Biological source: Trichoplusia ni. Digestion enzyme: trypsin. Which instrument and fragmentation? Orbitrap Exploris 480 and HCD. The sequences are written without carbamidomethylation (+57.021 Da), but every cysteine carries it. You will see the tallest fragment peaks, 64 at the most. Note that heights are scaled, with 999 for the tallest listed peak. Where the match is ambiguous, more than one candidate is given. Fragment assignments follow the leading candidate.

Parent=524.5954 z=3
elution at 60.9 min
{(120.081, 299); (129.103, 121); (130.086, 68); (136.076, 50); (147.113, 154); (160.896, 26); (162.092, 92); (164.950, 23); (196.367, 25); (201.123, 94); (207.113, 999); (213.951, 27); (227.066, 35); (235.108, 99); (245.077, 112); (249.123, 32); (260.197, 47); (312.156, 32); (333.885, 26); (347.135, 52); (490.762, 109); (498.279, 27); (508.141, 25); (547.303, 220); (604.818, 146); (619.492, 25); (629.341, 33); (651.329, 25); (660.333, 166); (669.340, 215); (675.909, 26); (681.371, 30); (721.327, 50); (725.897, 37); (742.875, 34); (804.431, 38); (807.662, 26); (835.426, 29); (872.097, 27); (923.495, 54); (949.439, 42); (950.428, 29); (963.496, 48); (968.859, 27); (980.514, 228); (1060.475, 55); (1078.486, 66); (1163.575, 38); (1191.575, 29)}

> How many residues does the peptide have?
Its length is 13 residues.

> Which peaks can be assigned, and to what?
147.113 y1 +K, 260.197 y2 +I, 923.495 y7, 980.514 y8 +G, 490.762 y8^2, 547.303 y9^2 +I, 604.818 y10^2 +D, 669.340 y11^2 +E, 742.875 y12^2 +F, 235.108 b2 +SF, 129.103 y1-18, 130.086 y1-17, 963.496 y8-17, 660.333 y11-18^2, 207.113 a2, 227.066 int. ED-18, 245.077 int. ED, 120.081 Imm-F, 136.076 Imm-Y

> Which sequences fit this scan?
SFEDIGSYREQIK
ID confidence: 0.99

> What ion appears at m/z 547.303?
At m/z 547.303 the ion is y9^2, which denotes the last 9 residues (IGSYREQIK), charge 2+.

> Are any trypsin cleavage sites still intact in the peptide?
1, C-terminal to R9.

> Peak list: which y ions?
y1, y2, y7, y8, y9, y10, y11 and y12.